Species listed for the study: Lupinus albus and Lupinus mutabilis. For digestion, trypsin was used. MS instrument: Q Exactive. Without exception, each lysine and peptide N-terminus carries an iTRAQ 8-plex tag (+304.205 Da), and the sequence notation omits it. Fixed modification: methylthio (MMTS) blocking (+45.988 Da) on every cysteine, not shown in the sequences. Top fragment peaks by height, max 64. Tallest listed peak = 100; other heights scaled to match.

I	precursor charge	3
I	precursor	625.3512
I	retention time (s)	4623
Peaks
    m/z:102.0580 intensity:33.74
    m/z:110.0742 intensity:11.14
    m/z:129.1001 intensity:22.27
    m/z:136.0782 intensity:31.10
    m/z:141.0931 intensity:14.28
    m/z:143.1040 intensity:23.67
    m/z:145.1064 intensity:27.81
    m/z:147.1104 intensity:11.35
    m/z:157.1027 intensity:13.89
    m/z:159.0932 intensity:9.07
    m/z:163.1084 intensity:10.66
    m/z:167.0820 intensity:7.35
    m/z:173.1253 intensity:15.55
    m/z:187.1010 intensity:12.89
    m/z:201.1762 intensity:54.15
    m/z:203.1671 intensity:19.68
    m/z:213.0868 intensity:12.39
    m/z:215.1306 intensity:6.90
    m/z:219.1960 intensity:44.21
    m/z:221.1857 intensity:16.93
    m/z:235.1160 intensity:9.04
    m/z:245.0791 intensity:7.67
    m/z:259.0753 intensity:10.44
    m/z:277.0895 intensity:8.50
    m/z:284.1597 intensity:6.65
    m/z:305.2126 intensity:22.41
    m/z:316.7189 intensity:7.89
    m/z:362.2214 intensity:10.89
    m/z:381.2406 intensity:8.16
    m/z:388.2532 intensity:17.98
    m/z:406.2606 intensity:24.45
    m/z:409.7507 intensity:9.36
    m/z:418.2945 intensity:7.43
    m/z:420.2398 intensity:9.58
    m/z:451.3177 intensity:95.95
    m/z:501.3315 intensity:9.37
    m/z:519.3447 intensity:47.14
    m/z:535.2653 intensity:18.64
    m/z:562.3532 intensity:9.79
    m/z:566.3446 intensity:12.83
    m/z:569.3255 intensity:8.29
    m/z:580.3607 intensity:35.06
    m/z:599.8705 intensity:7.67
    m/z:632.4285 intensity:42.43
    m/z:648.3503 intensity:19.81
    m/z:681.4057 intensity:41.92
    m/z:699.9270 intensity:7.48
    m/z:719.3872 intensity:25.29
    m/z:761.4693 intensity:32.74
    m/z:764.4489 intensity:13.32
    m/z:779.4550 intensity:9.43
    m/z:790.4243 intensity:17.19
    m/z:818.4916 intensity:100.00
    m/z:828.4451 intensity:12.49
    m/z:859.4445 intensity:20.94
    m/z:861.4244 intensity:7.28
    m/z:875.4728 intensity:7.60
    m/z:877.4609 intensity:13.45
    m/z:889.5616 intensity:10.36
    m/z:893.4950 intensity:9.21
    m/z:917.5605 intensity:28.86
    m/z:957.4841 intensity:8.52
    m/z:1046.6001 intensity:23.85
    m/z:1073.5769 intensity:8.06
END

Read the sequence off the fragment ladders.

Neutral mass 1873.032 Da (precursor m/z 625.3512, 3+).

y series, C-terminal end first, starting from the mass of water plus a proton (19.018):
y1 451.3177: +432.2999 = K(+304.21)
y2 580.3607: +129.0430 = E
y3 681.4057: +101.0450 = T
y4 828.4451: +147.0394 = M(+15.99)
y5 957.4841: +129.0390 = E
Subtracting the last y ion from MH+: 916.55 = a gap, left open

The b ions, taken from the N-terminus, build up from a proton (1.007):
b1 406.2606: +405.2533 = T with the terminal +304.21
b2 519.3447: +113.0841 = L/I
b3 632.4285: +113.0838 = L/I
b4 761.4693: +129.0408 = E
b5 818.4916: +57.0223 = G
b6 917.5605: +99.0689 = V
b7 1046.6001: +129.0396 = E

Record: peptide TLLEGVEM[Oxidation]TEK, matched; mass 1873.033 Da, calculated. These steps cannot tell L from I.

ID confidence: confident
Assignments:
ion	m/z
y1	451.3177
y2	580.3607
y3	681.4057
y4	828.4451
y5	957.4841
b1	406.2606
b2	519.3447
b3	632.4285
b4	761.4693
b5	818.4916
b6	917.5605
b7	1046.6001
y2-H2O	562.3532
y4-CH4SO	764.4489
b2-H2O	501.3315
a6	889.5616
tag ion	305.2126